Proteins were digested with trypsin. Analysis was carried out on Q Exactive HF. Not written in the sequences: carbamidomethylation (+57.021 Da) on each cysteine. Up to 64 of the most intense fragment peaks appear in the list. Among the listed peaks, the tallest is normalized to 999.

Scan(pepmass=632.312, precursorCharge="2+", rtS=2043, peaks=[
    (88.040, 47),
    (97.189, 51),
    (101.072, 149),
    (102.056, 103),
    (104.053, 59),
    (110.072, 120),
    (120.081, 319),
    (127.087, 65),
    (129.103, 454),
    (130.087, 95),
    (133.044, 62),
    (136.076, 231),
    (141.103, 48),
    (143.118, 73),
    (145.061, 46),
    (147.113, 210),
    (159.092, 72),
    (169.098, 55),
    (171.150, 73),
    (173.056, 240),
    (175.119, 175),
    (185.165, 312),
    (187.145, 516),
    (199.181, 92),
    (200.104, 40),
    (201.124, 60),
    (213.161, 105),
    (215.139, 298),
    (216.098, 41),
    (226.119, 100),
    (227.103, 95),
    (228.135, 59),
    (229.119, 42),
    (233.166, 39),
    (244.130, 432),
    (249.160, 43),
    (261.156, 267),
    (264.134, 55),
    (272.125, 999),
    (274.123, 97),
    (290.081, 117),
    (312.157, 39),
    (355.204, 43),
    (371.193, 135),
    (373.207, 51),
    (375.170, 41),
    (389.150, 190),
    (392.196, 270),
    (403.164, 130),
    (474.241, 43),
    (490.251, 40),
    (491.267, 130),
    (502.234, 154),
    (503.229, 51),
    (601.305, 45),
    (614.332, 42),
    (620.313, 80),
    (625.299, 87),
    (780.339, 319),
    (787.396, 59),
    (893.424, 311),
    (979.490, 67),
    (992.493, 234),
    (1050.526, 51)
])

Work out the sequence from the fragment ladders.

Neutral mass 1262.609 Da (precursor m/z 632.312, 2+).

y series, reading in from the C-terminus, initial value water plus a proton (19.018):
y1 147.113: +128.095 = K
y2 261.156: +114.043 = N
y3 392.196: +131.040 = M
y5 620.313: +228.117 = perhaps D + L/I, or E + V (order unknown)
y6 780.339: +160.026 = C(+57.02)
y7 893.424: +113.085 = L/I
y8 992.493: +99.069 = V
Delta mass, final y ion to intact peptide (MH+): 271.12 = perhaps D + R (order unknown)

For the b series, read from the N-terminus and start from a proton (1.007):
b2 173.056: +172.049 = perhaps D + G (order unknown)
b3 272.125: +99.069 = V
b4 371.193: +99.068 = V

Putting the steps together: <172.049>VVLC<228.117>MNK. This is not a full sequence. Each L may be isoleucine.

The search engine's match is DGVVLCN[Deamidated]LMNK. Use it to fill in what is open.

172.049 = DG (calculated 172.048)
228.117 = N[Deamidated]L (calculated 228.111)
Its calculated mass is 1262.600 Da, and the precursor gives 1262.609.

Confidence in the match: probable
Assignments: a1 88.040, immonium M 104.053, y1-H2O 129.103, y1-NH3 130.087, immonium C(cam) 133.044, a2 145.061, y1 147.113, b2 173.056, int. VL-CO 185.165, int. N[Deamidated]L-CO 201.124, int. VL 213.161, int. N[Deamidated]L 229.119, a3 244.130, y2 261.156, b3 272.125, int. LC 274.123, b4 371.193, y3-NH3 375.170, int. LCN[Deamidated] 389.150, y3 392.196, int. LCN[Deamidated]L 502.234, y5 620.313, y6 780.339, y7 893.424, y8 992.493